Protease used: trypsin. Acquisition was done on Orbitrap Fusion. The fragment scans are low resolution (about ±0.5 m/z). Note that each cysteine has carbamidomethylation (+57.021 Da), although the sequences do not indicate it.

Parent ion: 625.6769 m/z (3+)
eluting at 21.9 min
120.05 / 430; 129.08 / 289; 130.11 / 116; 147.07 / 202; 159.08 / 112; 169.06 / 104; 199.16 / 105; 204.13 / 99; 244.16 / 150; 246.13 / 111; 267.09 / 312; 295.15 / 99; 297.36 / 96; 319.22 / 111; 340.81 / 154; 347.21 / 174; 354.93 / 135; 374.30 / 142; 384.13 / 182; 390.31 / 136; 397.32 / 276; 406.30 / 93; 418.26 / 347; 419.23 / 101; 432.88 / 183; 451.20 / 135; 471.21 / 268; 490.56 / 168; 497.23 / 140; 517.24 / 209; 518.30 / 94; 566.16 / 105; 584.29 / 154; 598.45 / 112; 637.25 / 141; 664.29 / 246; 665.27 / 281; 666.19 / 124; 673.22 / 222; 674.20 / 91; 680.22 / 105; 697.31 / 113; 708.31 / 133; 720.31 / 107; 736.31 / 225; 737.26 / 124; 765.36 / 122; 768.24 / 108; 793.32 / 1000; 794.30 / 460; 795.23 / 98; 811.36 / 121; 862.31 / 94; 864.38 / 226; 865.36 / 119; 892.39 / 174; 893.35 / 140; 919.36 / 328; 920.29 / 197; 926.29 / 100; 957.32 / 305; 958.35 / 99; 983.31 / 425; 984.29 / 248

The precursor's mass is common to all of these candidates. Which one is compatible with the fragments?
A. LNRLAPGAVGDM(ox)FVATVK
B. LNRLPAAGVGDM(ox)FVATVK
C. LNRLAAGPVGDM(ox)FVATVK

LNRLPAAGVGDM(ox)FVATVK, option B. Matched ions (b and y): 19 for A, 21 for B and 18 for C.

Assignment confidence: high, 99%
Peak assignments:
* 147.07 = y1
* 246.13 = y2
* 347.21 = y3
* 418.26 = y4
* 517.24 = y5
* 664.29 = y6
* 811.36 = y7
* 406.30 = y7^2
* 926.29 = y8
* 983.31 = y9
* 384.13 = b3
* 497.23 = b4
* 665.27 = b6
* 736.31 = b7
* 793.32 = b8
* 397.32 = b8^2
* 892.39 = b9
* 680.22 = b13^2
* 720.31 = b14-H2O^2
* 708.31 = a7
* 765.36 = a8 or b15^2
* 120.05 = Imm-F
* 419.23 = y4 isotope
* 518.30 = y5 isotope
* 666.19 = b6 isotope
* 737.26 = b7 isotope
* 794.30 = b8 isotope
* 984.29 = y9 isotope